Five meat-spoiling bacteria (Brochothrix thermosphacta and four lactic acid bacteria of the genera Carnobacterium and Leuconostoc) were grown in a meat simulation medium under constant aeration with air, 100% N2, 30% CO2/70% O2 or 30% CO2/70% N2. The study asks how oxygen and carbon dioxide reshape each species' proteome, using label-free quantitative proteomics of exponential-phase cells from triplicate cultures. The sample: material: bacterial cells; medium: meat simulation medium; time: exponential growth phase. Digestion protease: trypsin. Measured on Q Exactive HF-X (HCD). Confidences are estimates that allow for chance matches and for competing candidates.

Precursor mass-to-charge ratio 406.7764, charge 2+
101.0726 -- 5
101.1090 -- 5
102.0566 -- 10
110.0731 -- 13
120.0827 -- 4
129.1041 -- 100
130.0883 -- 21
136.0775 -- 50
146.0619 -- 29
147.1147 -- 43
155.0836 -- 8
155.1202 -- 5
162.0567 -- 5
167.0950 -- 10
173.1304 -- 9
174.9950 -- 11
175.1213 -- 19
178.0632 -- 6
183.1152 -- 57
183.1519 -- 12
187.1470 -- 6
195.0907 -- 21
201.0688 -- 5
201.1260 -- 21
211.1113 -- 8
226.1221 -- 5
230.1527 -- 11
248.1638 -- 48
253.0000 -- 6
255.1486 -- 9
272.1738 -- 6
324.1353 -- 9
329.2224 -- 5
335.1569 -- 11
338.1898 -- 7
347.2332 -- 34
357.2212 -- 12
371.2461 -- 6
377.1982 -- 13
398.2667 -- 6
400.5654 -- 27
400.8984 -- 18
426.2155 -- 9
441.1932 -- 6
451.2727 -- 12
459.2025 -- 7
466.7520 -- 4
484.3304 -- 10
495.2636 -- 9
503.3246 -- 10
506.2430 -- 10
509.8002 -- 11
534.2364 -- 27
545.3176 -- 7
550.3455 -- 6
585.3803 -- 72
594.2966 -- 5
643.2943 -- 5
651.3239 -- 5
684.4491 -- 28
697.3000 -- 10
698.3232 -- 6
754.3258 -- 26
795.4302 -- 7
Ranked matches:
- KVTIVPR (99%)
Elemental formula: C37H69N11O9
Backbone bonds with an ion: 6 of 6
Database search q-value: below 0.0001
Order not fixed by the main ion series: none
Marked peaks: a1+ at 101.1090, y1+ at 175.1213, y2-NH3+ at 255.1486, y2+ at 272.1738, b3+ at 329.2224, y3+ at 371.2461, p-NH3++ at 398.2667, y4+ at 484.3304, y5+ at 585.3803, y6+ at 684.4491